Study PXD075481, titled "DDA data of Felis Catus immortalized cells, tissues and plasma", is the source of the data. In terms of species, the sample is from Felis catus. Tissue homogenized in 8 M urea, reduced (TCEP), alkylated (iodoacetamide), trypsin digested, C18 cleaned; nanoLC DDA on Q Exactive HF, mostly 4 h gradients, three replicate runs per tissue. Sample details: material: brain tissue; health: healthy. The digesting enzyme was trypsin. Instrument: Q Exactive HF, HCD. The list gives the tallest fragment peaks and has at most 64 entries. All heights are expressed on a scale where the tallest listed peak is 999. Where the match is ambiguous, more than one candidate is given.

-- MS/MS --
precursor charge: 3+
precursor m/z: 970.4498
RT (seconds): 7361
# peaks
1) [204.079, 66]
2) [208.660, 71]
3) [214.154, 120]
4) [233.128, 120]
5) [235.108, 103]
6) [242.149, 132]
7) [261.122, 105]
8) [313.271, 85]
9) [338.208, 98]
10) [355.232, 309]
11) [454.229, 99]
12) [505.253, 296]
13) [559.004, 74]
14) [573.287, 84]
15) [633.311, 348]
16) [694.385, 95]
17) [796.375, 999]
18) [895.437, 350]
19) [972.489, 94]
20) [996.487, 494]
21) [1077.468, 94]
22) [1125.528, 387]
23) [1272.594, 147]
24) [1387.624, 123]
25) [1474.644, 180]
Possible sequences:
  QLIIEDPYYGNESDFETVYQQCVR (prob. 99%)
Elemental formula: C129H189N31O44S | Theoretical neutral mass: 2908.3225 Da | Error: +1.7 ppm | Share of listed intensity explained: 85% | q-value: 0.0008 | Neutral mass: 2908.328 Da | Residues the ladder does not order: Q1-L2, I4-Y8, Y9-E12, Q21-R24
Fragment matches: 505.253: y4, 633.311: y5, 796.375: y6, 895.437: y7, 996.487: y8, 1125.528: y9, 1272.594: y10, 1387.624: y11, 1474.644: y12, 242.149: b2, 355.232: b3, 972.489: b8, 338.208: b3-NH3, 214.154: a2, 233.128: int. PY-CO, 261.122: int. PY